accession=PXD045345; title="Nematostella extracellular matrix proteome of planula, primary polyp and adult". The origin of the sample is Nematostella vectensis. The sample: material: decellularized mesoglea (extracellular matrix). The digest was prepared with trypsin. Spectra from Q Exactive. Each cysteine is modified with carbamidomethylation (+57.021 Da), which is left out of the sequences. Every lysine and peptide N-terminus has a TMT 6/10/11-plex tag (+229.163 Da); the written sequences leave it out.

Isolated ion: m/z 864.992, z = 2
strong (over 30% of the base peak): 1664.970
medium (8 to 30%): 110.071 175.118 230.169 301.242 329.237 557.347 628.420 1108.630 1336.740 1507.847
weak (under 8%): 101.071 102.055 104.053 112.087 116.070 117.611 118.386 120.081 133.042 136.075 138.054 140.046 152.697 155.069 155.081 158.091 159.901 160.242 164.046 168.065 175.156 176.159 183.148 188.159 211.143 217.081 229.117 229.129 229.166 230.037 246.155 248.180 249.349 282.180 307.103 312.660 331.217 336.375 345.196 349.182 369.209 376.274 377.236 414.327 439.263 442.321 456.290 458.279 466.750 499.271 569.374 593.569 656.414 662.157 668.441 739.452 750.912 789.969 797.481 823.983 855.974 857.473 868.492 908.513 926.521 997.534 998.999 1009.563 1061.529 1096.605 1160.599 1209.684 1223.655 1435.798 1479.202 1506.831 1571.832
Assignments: 175.118 [y1 +R]; 246.155 [y2 +A]; 456.290 [y4 +PI]; 569.374 [y5 +I]; 668.441 [y6 +V]; 797.481 [y7 +E]; 926.521 [y8 +E]; 329.237 [b1 +V]; 442.321 [b2 +L]; 557.347 [b3 +D]; 656.414 [b4 +V]; 1061.529 [b7 +M[+15.9949]EE]; 1160.599 [b8 +V]; 158.091 [y1-17]; 229.129 [y2-17]; 439.263 [y4-17]; 908.513 [y8-18]; 1009.563 [y9-64]; 1108.630 [y10-64]; 1223.655 [y11-64]; 1336.740 [y12-64]; 739.452 [b5-64]; 868.492 [b6-64]; 997.534 [b7-64]; 1096.605 [b8-64]; 1209.684 [b9-64]; 301.242 [a1]; 414.327 [a2]; 628.420 [a4]; 855.974 [prec-18(2+)]; 282.180 [int(PIA)]; 102.055 [Imm-E]; 104.053 [Imm-M]; 112.087 [Imm-R-17]; 230.169 [cleaved tag]
Leading candidate: VLDVM[+15.9949]EEVIPIAR
Probability correct: 99%
Other possibilities: -
Theoretical neutral mass: 1727.9694 Da; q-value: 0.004; Organism: Nematostella vectensis